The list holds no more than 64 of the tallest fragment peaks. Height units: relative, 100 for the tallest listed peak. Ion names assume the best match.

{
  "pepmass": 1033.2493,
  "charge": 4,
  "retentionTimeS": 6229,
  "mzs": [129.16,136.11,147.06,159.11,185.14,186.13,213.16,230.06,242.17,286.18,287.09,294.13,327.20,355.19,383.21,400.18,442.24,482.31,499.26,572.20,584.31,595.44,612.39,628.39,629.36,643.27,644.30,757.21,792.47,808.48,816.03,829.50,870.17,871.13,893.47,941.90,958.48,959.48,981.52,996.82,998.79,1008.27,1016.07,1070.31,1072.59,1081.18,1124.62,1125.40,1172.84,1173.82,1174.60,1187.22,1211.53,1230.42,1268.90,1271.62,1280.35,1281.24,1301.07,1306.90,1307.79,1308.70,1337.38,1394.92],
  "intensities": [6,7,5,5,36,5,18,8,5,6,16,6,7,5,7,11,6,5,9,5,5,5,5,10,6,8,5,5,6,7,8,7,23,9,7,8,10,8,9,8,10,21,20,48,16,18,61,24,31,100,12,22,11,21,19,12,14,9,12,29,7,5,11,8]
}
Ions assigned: y1-H2O (129.16), imm. Y (136.11), y1 (147.06), imm. W (159.11), a2 (185.14), b2 (213.16), y2 (294.13), b3 (327.20), y6 2+ (383.21), b4 (442.24), b5-NH3 (482.31), b5 (499.26), a6 (584.31), b6-NH3 (595.44), b6 (612.39), y14 2+ (870.17), y7 (893.47), y16 2+ (1008.27), y25 3+ (1070.31), y26 3+ (1124.62), y19 2+ or b19-H2O 2+ (1187.22), y20-NH3 2+ or y20-H2O 2+ (1271.62), y20 2+ (1280.35)
Shortlist:
1. VINDGLFYYEQDLWTEKFEPEYSQIKQEVENFK with an M+1 precursor (65%)
2. VINDGLFYYEQDLWTEKFEPEYSQ[Deamidated]IKQEVENFK (15%)
3. another sequence or form (20%)
The extra dalton could be deamidation or an isotope peak.
Measured neutral mass: 4128.968 Da (M+1 peak)

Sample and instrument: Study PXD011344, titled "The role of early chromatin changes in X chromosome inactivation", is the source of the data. The sample analysed here came from Mus musculus. The sample: strain: TX1072 female embryonic stem cell line or derived clone; material: embryonic stem cell nuclear extract; extract: anti-FLAG immunoprecipitation, on-bead digest. Digested with trypsin. Instrument used: Orbitrap Fusion. Fragmentation used: HCD. Expect fragment mass errors of up to 0.5 m/z.